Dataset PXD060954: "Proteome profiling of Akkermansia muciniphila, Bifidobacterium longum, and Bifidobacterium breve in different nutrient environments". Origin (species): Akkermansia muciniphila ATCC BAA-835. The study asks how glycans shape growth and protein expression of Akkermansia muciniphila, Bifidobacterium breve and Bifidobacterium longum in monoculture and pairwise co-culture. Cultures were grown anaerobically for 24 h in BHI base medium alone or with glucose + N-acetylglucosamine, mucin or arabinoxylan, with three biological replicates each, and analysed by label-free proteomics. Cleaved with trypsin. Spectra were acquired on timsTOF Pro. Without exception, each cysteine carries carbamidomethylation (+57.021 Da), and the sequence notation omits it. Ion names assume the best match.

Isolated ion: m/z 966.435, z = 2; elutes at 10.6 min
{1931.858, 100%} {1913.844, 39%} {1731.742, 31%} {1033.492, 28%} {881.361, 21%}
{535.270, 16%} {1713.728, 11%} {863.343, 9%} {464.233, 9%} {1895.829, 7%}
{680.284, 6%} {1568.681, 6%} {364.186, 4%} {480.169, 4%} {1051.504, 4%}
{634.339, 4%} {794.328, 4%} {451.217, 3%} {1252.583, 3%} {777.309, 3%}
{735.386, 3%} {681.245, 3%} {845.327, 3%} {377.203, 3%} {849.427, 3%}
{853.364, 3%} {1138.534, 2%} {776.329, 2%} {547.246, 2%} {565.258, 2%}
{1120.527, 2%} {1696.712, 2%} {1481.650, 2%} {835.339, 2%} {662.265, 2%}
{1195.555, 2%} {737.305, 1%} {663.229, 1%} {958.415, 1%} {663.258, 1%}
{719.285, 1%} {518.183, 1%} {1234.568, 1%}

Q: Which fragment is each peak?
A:
y3 377.203
y4 464.233
y5 535.270
y6 634.339
y7 735.386
y8 849.427
y9 1051.504
y10 1138.534
y11 1195.555
y12 1252.583
y14 1481.650
y15 1568.681
y16 1731.742
b3 364.186
b4 451.217
b5 565.258
b6 680.284
b7 737.305
b8 794.328
b9 881.361
y9-H2O 1033.492
y10-H2O 1120.527
y12-H2O 1234.568
y16-H2O 1713.728
b5-H2O 547.246
b6-NH3 663.258
b8-NH3 777.309
b9-H2O 863.343
a9 853.364
p 1931.858
internal YSND 480.169

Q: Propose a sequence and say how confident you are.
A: TVYSNDGGSW(ox)NTVASTEK (confidence 0.90)

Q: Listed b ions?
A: b3, b4, b5, b6, b7, b8 and b9.

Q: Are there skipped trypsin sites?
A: There are none.

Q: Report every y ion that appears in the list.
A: y3, y4, y5, y6, y7, y8, y9, y10, y11, y12, y14, y15 and y16.

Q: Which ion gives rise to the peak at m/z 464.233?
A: The peak at m/z 464.233 is y4: the last 4 residues (STEK), charge 1+.